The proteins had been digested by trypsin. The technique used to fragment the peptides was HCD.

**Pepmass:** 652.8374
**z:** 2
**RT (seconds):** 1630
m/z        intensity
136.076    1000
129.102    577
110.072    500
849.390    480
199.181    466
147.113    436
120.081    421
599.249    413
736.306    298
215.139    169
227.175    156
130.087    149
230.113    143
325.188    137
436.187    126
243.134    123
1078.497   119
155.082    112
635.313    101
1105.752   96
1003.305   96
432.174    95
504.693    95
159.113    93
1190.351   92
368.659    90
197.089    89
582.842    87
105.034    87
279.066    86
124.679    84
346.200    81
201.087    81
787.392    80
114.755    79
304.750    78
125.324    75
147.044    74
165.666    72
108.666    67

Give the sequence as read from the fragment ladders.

The neutral mass of the precursor (m/z 652.8374, 2+) is 1303.660 Da.

Here is the y series, read from the C-terminus and starting from water plus a proton (19.018):
y1 147.113: +128.095 = K
y3 436.187: +289.074 = possibly C(+57.02) + E (order not shown)
y4 599.249: +163.062 = Y
y5 736.306: +137.057 = H
y6 849.390: +113.084 = L/I
y8 1078.497: +229.107 = possibly Q + T (order not shown)
Beyond the last y ion, up to the whole peptide (MH+): 226.17 = maybe L/I + L/I

What the steps support is <226.17><229.107>LHY<289.074>K; they leave the rest open. Mass does not tell L from I, so L stands for either.

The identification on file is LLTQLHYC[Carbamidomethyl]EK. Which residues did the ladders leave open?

226.17: LL, 226.168 by calculation
229.107: TQ, 229.106 by calculation
289.074: C[Carbamidomethyl]E, 289.073 by calculation
Total: 1303.659 Da calculated, 1303.660 Da from the precursor.

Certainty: 0.99
Interpreted peaks: {"136.076": "Y immonium", "129.102": "y1-H2O", "110.072": "H immonium", "849.390": "y6", "199.181": "a2", "147.113": "y1", "599.249": "y4", "736.306": "y5", "215.139": "internal LT", "227.175": "b2", "130.087": "y1-NH3", "230.113": "internal TQ", "436.187": "y3", "1078.497": "y8", "368.659": "y5(2+)"}